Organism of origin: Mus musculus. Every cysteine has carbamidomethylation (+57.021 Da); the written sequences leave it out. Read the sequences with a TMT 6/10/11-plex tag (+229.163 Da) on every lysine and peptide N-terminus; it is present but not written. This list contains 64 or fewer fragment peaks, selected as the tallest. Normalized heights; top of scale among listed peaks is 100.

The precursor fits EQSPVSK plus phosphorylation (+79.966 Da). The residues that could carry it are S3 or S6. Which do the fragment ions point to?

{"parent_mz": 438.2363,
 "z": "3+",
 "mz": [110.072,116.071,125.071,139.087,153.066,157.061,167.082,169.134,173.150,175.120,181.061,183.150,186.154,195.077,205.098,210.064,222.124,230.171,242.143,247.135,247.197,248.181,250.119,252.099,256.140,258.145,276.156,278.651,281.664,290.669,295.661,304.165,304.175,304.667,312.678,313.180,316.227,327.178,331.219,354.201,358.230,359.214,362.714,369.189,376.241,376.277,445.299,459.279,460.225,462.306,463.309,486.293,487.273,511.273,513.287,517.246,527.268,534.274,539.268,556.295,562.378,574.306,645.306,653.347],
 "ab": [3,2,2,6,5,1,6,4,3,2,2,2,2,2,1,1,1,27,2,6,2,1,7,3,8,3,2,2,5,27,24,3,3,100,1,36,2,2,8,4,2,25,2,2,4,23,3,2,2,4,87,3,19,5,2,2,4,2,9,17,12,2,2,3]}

Fits S3, not S6: y2 at 463.309 and y3 at 562.378. The answer is S3, corresponding to EQS(ph)PVSK.

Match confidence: high
Peak identities: 230.171 = tag ion, 331.219 = a1, 359.214 = b1, 376.277 = y1, 445.299 = y2-18, 459.279 = a2, 463.309 = y2, 487.273 = b2, 556.295 = b3-98, 562.378 = y3, 653.347 = b4-98